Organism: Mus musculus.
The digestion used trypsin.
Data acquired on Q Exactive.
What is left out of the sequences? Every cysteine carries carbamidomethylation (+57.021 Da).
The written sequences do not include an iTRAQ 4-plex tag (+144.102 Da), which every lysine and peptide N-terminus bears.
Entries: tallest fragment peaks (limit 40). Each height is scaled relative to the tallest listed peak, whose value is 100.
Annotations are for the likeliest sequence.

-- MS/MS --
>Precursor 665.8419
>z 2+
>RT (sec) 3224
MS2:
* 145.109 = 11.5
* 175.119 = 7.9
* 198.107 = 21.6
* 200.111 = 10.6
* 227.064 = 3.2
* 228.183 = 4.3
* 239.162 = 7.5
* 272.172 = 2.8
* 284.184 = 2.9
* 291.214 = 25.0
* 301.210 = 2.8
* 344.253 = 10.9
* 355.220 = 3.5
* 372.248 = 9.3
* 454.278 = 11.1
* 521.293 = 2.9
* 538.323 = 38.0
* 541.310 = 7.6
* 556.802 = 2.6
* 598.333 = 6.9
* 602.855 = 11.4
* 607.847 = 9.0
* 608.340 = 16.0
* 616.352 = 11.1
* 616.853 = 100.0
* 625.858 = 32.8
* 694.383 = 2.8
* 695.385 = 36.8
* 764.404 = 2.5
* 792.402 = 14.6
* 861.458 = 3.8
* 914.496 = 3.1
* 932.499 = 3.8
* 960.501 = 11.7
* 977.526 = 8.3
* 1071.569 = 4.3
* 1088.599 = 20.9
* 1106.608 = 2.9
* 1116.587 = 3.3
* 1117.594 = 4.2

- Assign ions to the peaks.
  291.21 y1; 454.28 y2; 541.31 y3; 598.33 y4; 695.39 y5; 301.21 b1; 372.25 b2; 764.40 y6-98; 861.46 y7-98; 932.50 y8-98; 355.22 b2-17; 538.32 b4-98; 344.25 a2; 616.85 precursor-98(2+); 145.11 tag ion

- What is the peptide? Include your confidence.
  RAPS(ph)PGSYK
Match probability: 99%

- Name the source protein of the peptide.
  Atrophin-1 (Atn1, O35126), residues 627 to 635.

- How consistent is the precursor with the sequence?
  Computed m/z 665.8416, giving +0.5 ppm error.

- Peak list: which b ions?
  b1 and b2.

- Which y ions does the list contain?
  y1, y2, y3, y4 and y5.